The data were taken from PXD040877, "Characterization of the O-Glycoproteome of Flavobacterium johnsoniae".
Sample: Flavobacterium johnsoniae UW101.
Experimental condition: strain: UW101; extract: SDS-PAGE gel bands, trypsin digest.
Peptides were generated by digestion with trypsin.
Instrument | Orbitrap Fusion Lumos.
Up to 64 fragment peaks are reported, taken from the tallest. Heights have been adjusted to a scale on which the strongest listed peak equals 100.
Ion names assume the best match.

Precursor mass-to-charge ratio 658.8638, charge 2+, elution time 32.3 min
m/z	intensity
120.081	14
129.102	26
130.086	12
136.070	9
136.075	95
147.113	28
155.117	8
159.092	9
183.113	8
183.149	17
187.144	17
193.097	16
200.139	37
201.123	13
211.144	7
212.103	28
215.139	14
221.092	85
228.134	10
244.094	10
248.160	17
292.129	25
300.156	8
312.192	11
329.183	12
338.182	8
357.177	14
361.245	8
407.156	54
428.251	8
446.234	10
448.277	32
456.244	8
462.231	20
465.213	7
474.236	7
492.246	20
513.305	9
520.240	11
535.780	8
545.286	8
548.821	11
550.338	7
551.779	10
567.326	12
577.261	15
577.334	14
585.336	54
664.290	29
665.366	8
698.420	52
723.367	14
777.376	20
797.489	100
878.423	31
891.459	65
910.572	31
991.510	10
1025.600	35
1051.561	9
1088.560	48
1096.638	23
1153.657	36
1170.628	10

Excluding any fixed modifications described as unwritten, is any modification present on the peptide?
No reportable modification.

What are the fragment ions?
{"147.113": "y1 +K", "248.160": "y2 +T", "361.245": "y3 +L", "448.277": "y4 +S", "585.336": "y5 +H", "698.420": "y6 +I", "797.489": "y7 +V", "910.572": "y8 +I", "1025.600": "y9 +D", "513.305": "y9++", "1096.638": "y10 +A", "548.821": "y10++", "1153.657": "y11 +G", "577.334": "y11++", "221.092": "b2 +YG", "292.129": "b3 +A", "407.156": "b4 +D", "520.240": "b5 +I", "129.102": "y1-H2O", "130.086": "y1-NH3", "567.326": "y5-H2O", "1051.561": "b10-H2O", "193.097": "a2", "492.246": "a5", "183.113": "int SL-H2O", "187.144": "int LT-CO", "201.123": "int SL", "215.139": "int LT", "244.094": "int GAD", "300.156": "int ADI", "338.182": "int IHS", "357.177": "int GADI", "136.075": "immonium Y"}

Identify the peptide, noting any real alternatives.
YGADIVIHSLTK
Match probability: 0.99

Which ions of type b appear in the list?
b2, b3, b4 and b5.

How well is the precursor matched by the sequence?
The theoretical value, m/z 658.8641, yields a relative error of -0.4 ppm.

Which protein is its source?
O-acetylhomoserine/O-acetylserine sulfhydrylase (Fjoh_1491, A5FJU3), residues 196 to 207.